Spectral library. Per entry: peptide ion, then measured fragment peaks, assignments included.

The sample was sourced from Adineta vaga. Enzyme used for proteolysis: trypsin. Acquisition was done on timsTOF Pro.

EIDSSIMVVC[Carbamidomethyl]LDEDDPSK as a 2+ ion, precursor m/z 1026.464
5000.000	0.64
3079.246	0.06
3077.488	0.22
3061.503	0.03
2056.473	0.04
2055.031	0.12
2052.024	0.18
2050.909	1.00
2034.894	0.23
2033.992	0.05
1864.873	0.04
1661.824	0.03
1607.731	0.03 (y_14)
1520.687	0.06 (y_13)
1411.620	0.05
1407.613	0.21 (y_12)
1276.573	0.24 (y_11)
1177.505	0.50 (y_10)
1105.577	0.03
1078.436	0.50 (y_9)
1017.450	0.06 (precursor-H2O++)
1016.989	0.03
991.495	0.04
974.483	0.19 (b_9)
956.477	0.11 (b_9-H2O)
947.461	0.03
918.406	0.14 (y_8)
875.415	0.30 (b_8)
861.404	0.03
857.406	0.16 (b_8-H2O)
841.399	0.03
839.397	0.03
805.321	0.15 (y_7)
778.348	0.07
776.351	0.23 (b_7)
762.328	0.10
758.339	0.13 (b_7-H2O)
744.326	0.07
743.373	0.03
733.363	0.02
700.349	0.03
690.296	0.10 (y_6)
663.262	0.05
645.336	0.03
645.307	0.27 (b_6)
633.291	0.07
627.300	0.46 (b_6-H2O)
618.324	0.03
615.280	0.04
610.275	0.05
609.288	0.14
602.287	0.02
599.306	0.03
561.252	0.03 (y_5)
534.230	0.05
532.227	0.12 (b_5)
514.215	0.25 (b_5-H2O)
504.234	0.03 (a_5)
496.201	0.05
446.227	0.06 (y_4)
427.184	0.04 (b_4-H2O)
340.147	0.05 (b_3-H2O)
331.204	0.04
331.197	0.06 (y_3)
Conf.: near certain, 99%

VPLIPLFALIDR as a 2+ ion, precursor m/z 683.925
4676.980	0.01
2831.199	0.01
1881.911	0.02
1366.850	0.17 (precursor)
1268.795	0.06
1267.773	0.01 (y_11)
1170.716	0.08 (y_10)
1098.543	0.01
1057.643	0.09 (y_9)
1041.515	0.03
982.586	0.01
944.560	0.03
944.555	1.00 (y_8)
944.458	0.01
926.538	0.03 (y_8-H2O)
902.538	0.01
898.473	0.02
871.426	0.01
869.404	0.01
847.536	0.02
847.502	0.10 (y_7)
844.506	0.01
837.375	0.02
836.375	0.01
778.329	0.01
772.350	0.01
770.439	0.01
753.361	0.02
752.403	0.01
734.421	0.08 (y_6)
732.367	0.01
677.326	0.01
676.332	0.01
652.100	0.01
634.391	0.03 (y_11++)
618.976	0.01
587.350	0.04 (y_5)
529.833	0.01
516.317	0.02 (y_4)
505.285	0.01
429.251	0.01 (internal PLFA)
423.296	0.16 (b_4)
395.301	0.09 (a_4)
353.185	0.03
324.230	0.07 (internal PLI)
310.214	0.13 (b_3)
292.202	0.01 (b_3-H2O)
Conf.: near certain, 99%

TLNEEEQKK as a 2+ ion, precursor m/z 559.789
1117.560	0.92
1101.554	0.37
1017.520	0.08 (y_8)
991.470	0.06
957.433	0.05
915.419	0.05
904.438	1.00 (y_7)
904.408	0.06
890.479	0.06
888.387	0.05
886.415	0.35
874.441	0.07
870.373	0.08
869.395	0.09
790.390	0.53 (y_6)
776.430	0.10
773.311	0.07
769.353	0.07
759.307	0.06
754.385	0.05
716.329	0.11
671.351	0.05
661.355	0.44 (y_5)
661.321	0.07
648.331	0.40
577.294	0.13
576.300	0.06
550.782	0.17 (precursor-H2O++)
548.226	0.07
543.275	0.15
543.236	0.05
542.781	0.05
532.312	0.13 (y_4)
525.252	0.06
521.752	0.07
509.768	0.10
509.277	0.08
503.185	0.08
502.179	0.06 (internal NEEE)
500.747	0.05 (y_8-NH3++)
496.240	0.05
484.199	0.05
484.171	0.05
478.201	0.05
474.228	0.04
462.267	0.17
459.736	0.05
453.223	0.12
445.740	0.07
444.712	0.05
440.176	0.05
438.197	0.05
435.206	0.06
434.716	0.07
428.715	0.08
413.713	0.06
403.276	0.05
396.204	0.06
387.153	0.05 (internal EEQ)
373.135	0.11 (internal NEE)
324.150	0.05
275.208	0.07 (y_2)
226.116	0.05
215.140	0.07 (b_2)
Conf.: near certain, 99%

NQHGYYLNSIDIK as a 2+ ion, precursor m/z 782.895
5000.000	0.05
3130.691	0.02
1988.023	0.01
1565.719	0.11
1564.777	1.00 (precursor)
1563.702	0.11
1547.752	0.12
1529.735	0.06
1464.636	0.02
1460.719	0.06
1450.738	0.02 (y_12)
1432.713	0.03 (y_12-H2O)
1415.698	0.01
1351.547	0.02
1322.676	0.27 (y_11)
1305.585	0.06 (b_11)
1304.663	0.01 (y_11-H2O)
1304.508	0.01
1190.550	0.01 (b_10)
1185.616	0.07 (y_10)
1172.540	0.02 (b_10-H2O)
1128.594	0.02 (y_9)
1077.474	0.03 (b_9)
1064.488	0.01
1060.458	0.01 (b_9-NH3)
1059.451	0.01
990.446	0.03 (b_8)
965.530	0.03 (y_8)
876.398	0.03 (b_7)
802.468	0.02 (y_7)
773.889	0.01 (precursor-H2O++)
763.317	0.03 (b_6)
692.327	0.01
689.384	0.03 (y_6)
644.786	0.01 (b_11-NH3++)
600.253	0.04 (b_5)
575.339	0.02 (y_5)
572.263	0.02
437.190	0.02 (b_4)
380.168	0.04 (b_3)
375.225	0.03 (y_3)
362.158	0.02 (b_3-H2O)
260.196	0.02 (y_2)
Conf.: near certain, 99%